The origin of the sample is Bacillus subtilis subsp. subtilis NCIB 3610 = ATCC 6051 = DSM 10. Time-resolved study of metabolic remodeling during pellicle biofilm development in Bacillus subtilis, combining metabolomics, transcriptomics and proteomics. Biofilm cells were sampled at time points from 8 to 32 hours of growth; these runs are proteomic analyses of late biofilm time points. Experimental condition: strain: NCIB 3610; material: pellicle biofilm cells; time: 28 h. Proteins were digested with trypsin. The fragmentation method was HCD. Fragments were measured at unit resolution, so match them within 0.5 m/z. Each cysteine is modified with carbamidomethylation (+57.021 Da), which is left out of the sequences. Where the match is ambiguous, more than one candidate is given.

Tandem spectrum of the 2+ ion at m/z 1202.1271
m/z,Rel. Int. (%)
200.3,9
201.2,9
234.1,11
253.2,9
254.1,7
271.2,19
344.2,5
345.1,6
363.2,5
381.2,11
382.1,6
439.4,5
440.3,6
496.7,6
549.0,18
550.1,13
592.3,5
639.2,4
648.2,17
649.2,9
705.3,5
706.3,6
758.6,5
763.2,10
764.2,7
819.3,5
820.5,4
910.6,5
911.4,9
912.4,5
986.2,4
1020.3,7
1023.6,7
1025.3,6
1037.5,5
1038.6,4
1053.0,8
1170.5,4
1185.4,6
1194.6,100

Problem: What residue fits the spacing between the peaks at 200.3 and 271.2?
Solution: Here the gap is 70.9, a match for alanine (A) with its residue mass of 71.0.

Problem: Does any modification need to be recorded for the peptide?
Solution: No, nothing to report.

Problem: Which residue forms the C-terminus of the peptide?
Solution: Lysine, i.e. K.

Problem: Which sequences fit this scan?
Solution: {"QAAKPLLDSLSQQIFDVGEESK": "99%"}

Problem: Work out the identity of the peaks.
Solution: 234.1: y2; 363.2: y3; 549.0: y5; 648.2: y6; 763.2: y7; 910.6: y8; 1023.6: y9; 200.3: b2; 271.2: b3; 1037.5: b10; 345.1: y3-H2O; 253.2: b3-H2O; 381.2: b4-H2O; 592.3: b6-NH3; 705.3: b7-NH3; 819.3: b8-H2O; 649.2: y6 M+1; 1038.6: b10 M+1